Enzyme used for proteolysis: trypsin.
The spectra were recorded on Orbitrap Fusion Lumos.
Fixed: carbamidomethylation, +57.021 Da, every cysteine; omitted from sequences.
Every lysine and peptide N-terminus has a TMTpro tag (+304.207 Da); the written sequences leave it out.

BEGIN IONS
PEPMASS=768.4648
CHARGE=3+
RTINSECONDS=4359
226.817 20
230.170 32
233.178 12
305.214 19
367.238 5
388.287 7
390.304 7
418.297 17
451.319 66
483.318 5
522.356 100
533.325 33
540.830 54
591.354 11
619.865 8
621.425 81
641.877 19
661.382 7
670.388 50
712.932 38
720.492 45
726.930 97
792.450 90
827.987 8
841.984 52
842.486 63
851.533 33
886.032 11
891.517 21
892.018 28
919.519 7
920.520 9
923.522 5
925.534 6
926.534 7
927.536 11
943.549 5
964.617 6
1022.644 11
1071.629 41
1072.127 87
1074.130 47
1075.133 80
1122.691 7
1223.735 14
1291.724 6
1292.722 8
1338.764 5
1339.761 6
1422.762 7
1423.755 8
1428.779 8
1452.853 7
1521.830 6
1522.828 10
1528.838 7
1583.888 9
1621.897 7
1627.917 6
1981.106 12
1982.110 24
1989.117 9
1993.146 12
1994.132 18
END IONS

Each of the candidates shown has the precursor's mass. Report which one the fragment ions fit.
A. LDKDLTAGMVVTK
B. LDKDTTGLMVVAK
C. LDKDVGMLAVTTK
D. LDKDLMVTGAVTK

Candidate B. For the b and y ions, the match counts are 9 for A, 25 for B, 9 for C and 9 for D.

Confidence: almost certain
Assigned peaks:
- 451.319: y1
- 522.356: y2
- 621.425: y3
- 720.492: y4
- 851.533: y5
- 964.617: y6
- 1122.691: y8
- 1223.735: y9
- 1338.764: y10
- 886.032: y11++
- 943.549: y12++
- 418.297: b1
- 533.325: b2
- 483.318: b3++
- 540.830: b4++
- 591.354: b5++
- 641.877: b6++
- 1339.761: b7
- 670.388: b7++
- 1452.853: b8
- 726.930: b8++
- 1583.888: b9
- 792.450: b9++
- 841.984: b10++
- 891.517: b11++
- 661.382: b7-H2O++
- 390.304: a1
- 305.214: cleaved tag
- 842.486: b10++ isotope
- 892.018: b11++ isotope